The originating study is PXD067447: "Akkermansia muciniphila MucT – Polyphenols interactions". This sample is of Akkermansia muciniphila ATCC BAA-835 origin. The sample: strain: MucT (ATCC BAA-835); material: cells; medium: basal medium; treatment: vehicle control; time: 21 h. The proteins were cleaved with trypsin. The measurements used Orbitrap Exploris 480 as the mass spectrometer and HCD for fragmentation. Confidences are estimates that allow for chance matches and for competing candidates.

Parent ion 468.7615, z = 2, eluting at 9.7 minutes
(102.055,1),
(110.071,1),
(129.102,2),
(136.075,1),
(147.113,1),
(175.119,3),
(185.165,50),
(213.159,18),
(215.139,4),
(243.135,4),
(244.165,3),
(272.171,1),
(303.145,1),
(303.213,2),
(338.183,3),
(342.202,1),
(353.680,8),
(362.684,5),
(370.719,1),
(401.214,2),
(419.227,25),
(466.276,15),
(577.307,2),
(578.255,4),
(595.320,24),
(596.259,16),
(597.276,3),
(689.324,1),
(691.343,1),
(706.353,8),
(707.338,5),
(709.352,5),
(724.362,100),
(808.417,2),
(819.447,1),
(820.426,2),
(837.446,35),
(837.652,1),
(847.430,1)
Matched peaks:
m/z 102.055: imm. E
m/z 129.102: y1-H2O+
m/z 136.075: imm. Y
m/z 147.113: y1+
m/z 185.165: a2+
m/z 213.159: b2+
m/z 215.139: internal-LE-CO
m/z 243.135: internal-LE
m/z 303.213: y2+
m/z 342.202: b3+
m/z 353.680: y5-H2O++
m/z 362.684: y5++
m/z 419.227: y6++
m/z 466.276: y3+
m/z 577.307: y4-H2O+
m/z 578.255: internal-EEYR
m/z 595.320: y4+
m/z 706.353: y5-H2O+
m/z 707.338: y5-NH3+
m/z 724.362: y5+
m/z 820.426: y6-NH3+
m/z 837.446: y6+
Sequence: VLEEYRK
Chance of being right: 0.99
PTMs: none
Molecular formula: C42H69N11O13
From protein: Uncharacterized protein (Amuc_0326, B2UMW0)
Location: 171-177
Species: Akkermansia muciniphila
Residues the ladder does not order: none